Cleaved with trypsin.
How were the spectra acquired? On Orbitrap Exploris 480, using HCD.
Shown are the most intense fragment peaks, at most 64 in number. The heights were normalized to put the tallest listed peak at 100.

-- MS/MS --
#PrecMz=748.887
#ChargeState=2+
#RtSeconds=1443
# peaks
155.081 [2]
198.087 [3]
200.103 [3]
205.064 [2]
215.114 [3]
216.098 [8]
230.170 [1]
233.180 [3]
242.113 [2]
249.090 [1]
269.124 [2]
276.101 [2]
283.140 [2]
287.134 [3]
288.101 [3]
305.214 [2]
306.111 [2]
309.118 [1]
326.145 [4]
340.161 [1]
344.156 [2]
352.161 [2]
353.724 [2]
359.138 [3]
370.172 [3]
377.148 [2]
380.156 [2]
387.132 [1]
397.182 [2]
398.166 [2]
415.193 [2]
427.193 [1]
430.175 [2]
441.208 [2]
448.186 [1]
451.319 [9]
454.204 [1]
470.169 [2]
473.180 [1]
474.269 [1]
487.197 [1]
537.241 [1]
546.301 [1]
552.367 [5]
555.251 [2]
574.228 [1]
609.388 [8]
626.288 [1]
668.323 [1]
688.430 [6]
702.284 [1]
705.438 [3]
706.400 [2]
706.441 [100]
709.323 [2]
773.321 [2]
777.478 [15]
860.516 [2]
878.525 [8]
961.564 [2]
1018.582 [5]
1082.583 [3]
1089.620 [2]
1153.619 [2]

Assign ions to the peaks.
  451.319 y(1) +K[+304.2071]
  552.367 y(2) +T
  609.388 y(3) +G
  706.441 y(4) +P
  777.478 y(5) +A
  878.525 y(6) +T
  1082.583 y(8) +GM[+15.9949]
  1153.619 y(9) +A
  216.098 b(3) +GAS
  344.156 b(4) +Q
  415.193 b(5) +A
  688.430 y(4)-H2O
  860.516 y(6)-H2O
  961.564 y(7)-CH4SO
  1018.582 y(8)-CH4SO
  1089.620 y(9)-CH4SO
  198.087 b(3)-H2O
  326.145 b(4)-H2O
  397.182 b(5)-H2O
  398.166 b(5)-NH3
  454.204 b(6)-H2O
  555.251 b(7)-CH4SO
  702.284 b(8)-H2O
  773.321 b(9)-H2O
  155.081 int. PG
  200.103 int. QA
  205.064 int. GM[+15.9949]
  249.090 int. M[+15.9949]T
  269.124 int. ASQ-H2O
  276.101 int. AGM[+15.9949]
  287.134 int. ASQ
  288.101 int. GM[+15.9949]T-H2O
  306.111 int. GM[+15.9949]T
  377.148 int. AGM[+15.9949]T
  305.214 whole tag

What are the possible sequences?
GASQAGM[+15.9949]TAPGTK[+304.2071]
P(correct): 99%

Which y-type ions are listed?
y1, y2, y3, y4, y5, y6, y8 and y9.

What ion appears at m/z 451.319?
Peak at m/z 451.319, assigned y(1): the last residue (K), charge 1+.